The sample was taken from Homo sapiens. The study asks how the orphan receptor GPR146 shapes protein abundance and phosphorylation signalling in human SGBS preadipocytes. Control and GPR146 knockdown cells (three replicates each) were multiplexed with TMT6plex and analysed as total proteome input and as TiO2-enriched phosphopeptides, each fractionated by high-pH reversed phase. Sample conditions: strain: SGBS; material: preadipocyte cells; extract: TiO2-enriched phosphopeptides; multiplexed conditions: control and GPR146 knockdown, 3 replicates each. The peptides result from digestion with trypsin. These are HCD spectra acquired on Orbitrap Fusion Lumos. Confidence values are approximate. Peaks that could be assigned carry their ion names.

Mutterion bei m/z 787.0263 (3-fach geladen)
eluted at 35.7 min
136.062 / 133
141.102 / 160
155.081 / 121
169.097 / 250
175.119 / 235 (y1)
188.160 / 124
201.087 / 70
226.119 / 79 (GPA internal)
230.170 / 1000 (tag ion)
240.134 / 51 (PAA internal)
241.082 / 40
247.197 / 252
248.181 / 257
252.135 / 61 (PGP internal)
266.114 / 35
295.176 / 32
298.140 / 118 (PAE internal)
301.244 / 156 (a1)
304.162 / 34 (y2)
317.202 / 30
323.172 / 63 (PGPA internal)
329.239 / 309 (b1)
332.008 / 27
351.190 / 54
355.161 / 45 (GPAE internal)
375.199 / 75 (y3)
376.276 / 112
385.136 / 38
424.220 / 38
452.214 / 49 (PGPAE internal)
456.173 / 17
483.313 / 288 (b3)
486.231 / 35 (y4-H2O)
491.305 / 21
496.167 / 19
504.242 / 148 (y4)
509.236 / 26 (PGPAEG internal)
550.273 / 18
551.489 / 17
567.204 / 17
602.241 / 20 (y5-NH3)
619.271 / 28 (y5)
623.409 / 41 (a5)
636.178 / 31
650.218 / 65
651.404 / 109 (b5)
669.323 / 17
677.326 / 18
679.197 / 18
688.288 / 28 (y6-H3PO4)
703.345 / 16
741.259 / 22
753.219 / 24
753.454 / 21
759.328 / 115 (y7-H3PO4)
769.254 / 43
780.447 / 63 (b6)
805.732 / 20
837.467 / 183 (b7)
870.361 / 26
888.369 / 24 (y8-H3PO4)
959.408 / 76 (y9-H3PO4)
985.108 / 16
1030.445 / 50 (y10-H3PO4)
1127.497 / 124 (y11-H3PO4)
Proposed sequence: [TMT6plex]-VPGPAEGPAEPAAEAS[Phospho]DEAER
How sure: very strong, 99%
Modifications: a TMT 6/10/11-plex tag on the N-terminus and phosphorylation on S16 | Molecular formula: C93[13C]4H153N25[15N]O40P | Monoisotopic mass: 2358.0580 Da | Precursor error: -0.4 ppm | Explained intensity: 62% | Bonds covered: 10 of 20 | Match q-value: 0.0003 | Protein match: Transmembrane protein 132A (TMEM132A, Q24JP5) | Location: 514-534 | Observed mass: 2358.057 Da